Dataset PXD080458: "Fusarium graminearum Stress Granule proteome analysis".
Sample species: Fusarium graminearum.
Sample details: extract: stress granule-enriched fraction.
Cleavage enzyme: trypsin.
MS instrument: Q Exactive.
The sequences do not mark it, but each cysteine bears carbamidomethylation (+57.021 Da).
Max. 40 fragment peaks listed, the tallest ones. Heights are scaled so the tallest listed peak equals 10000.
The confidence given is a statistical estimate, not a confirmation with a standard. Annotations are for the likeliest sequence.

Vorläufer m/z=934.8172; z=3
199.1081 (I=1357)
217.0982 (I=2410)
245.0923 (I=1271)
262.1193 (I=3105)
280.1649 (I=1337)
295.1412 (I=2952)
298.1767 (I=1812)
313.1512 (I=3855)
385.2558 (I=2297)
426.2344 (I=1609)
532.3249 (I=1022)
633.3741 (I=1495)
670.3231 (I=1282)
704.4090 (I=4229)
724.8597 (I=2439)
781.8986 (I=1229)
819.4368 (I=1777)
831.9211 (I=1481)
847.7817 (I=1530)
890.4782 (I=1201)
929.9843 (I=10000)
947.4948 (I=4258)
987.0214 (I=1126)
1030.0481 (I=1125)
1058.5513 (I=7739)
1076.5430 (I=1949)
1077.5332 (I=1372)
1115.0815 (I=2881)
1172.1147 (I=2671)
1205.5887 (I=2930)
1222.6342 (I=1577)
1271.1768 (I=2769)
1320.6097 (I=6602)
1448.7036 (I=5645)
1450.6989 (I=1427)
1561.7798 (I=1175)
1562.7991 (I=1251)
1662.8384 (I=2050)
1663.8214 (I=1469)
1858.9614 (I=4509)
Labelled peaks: {"385.2558": "y3", "532.3249": "y4", "633.3741": "y5", "704.4090": "y6", "819.4368": "y7", "890.4782": "y8", "947.4948": "y9", "1076.5430": "y10", "1205.5887": "y11", "1320.6097": "y12", "1448.7036": "y13", "724.8597": "y13 2+", "1561.7798": "y14", "1662.8384": "y15", "831.9211": "y15 2+", "1858.9614": "y17", "929.9843": "y17 2+", "1030.0481": "y19 2+", "1058.5513": "y20 2+", "1115.0815": "y21 2+", "1172.1147": "y22 2+", "1222.6342": "y23 2+", "1271.1768": "y24 2+", "847.7817": "y24 3+", "262.1193": "b2", "245.0923": "b2-NH3", "670.3231": "b6-NH3", "199.1081": "int(PT)", "280.1649": "int(SLP-H2O)", "295.1412": "int(NPT-H2O)", "298.1767": "int(SLP)", "313.1512": "int(NPT)", "426.2344": "int(PTNL)"}
Suggested sequence: FNPTNLGSLPVTIKDEEGADATFPLR, probability 99%
Explained intensity: 90%
Backbone bonds with an ion: 20 of 25
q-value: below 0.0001
Measured neutral mass: 2801.430 Da